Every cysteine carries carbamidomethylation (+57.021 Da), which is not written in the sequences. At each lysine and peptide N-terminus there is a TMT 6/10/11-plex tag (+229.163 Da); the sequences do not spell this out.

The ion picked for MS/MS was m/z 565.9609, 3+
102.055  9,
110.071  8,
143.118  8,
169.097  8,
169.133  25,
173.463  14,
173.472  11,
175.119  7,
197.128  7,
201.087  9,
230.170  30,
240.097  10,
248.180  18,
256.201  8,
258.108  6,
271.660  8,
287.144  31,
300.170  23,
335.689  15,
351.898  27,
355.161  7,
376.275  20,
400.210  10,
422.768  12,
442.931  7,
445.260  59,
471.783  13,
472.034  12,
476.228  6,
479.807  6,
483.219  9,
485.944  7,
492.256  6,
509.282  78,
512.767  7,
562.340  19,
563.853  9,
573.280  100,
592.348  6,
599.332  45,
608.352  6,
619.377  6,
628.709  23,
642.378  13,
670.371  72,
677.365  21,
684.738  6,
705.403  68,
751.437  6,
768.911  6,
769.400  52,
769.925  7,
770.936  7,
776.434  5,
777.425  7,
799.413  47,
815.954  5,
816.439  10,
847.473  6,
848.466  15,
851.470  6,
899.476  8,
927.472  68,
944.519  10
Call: SQPGAEQPVPGPM[Oxidation]R
Probability: 99%
Mods: oxidation on M13
Formula: C69[13C]4H119N20[15N]O23S
Calculated monoisotopic mass: 1694.8613 Da
Error: -0.2 ppm
Intensity explained: 64%
Bonds covered: 8 of 13
Protein match: Ser/thr protein phosphatase family-like protein (CTHT_0008110, G0RZY9)
Protein positions: 25-38
Species: Chaetomium thermophilum
Order not shown by the fragments: S1-Q2, P3-G4, P8-V9, G11-M13
Peak identities: 573.28 is y5 | 509.28 is y5-64 | 670.37 is b5 | 705.40 is y7-64 | 927.47 is b7 | 445.26 is b2 | 769.40 is y7 | 799.41 is b6 | 599.33 is b4 | 287.14 is y5^2+ | 230.17 is whole tag | 169.13 is internal-PV-28 | 642.38 is a5 | 240.10 is internal-EQ-18 | 102.06 is Imm-E | 201.09 is internal-AE | 483.22 is internal-PGAEQ | 899.48 is a7 | 355.16 is internal-EQP | 197.13 is internal-PV | 175.12 is y1 | 258.11 is internal-EQ | 608.35 is y6-64 | 476.23 is y4

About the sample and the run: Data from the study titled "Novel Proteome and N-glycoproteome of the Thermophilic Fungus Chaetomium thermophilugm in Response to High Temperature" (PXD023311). Species sampled: Thermochaetoides thermophila. Sample conditions: strain: CGMCC 3.17990; material: mycelium; medium: CCM medium; time: 3 days growth; temperature: 30, 50 and 55 °C mixed in one TMT set; fraction: 11. The peptides result from digestion with trypsin. The instrument in this experiment was Q Exactive Plus; ions were fragmented by HCD.